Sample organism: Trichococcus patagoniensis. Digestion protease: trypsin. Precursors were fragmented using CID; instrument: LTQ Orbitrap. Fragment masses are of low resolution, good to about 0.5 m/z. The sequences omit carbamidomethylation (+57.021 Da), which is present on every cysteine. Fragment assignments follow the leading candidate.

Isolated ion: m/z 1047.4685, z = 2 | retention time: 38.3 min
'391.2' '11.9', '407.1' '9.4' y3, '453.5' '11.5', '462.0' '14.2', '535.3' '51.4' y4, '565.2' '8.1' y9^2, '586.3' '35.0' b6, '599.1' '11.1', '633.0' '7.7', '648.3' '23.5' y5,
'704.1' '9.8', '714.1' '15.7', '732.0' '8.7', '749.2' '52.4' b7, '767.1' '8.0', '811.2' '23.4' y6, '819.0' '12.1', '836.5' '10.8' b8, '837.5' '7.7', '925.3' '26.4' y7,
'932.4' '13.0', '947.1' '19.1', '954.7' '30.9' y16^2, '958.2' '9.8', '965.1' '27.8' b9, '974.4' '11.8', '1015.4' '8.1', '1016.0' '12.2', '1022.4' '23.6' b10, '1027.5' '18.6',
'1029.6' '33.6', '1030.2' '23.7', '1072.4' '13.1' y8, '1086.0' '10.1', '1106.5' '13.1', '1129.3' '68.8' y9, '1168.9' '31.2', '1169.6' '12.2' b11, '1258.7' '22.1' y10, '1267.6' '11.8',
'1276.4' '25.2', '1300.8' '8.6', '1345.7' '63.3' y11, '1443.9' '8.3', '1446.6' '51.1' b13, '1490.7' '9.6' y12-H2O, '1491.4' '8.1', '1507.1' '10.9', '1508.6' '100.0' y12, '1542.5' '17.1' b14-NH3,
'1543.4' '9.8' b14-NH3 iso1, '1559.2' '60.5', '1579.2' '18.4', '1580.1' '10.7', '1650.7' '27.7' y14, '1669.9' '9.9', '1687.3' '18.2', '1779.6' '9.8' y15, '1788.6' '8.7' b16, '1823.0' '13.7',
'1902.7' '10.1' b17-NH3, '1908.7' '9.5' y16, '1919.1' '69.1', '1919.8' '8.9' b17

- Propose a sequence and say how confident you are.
  GQEEAAYSEGFNYIQTMR (high)

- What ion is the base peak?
  The ion observed at m/z 1508.6 is y12. It represents the last 12 residues (YSEGFNYIQTMR), charge 1+.

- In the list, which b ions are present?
  b6, b7, b8, b9, b10, b11, b13, b16 and b17.

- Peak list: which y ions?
  y3, y4, y5, y6, y7, y8, y9, y10, y11, y12, y14, y15 and y16.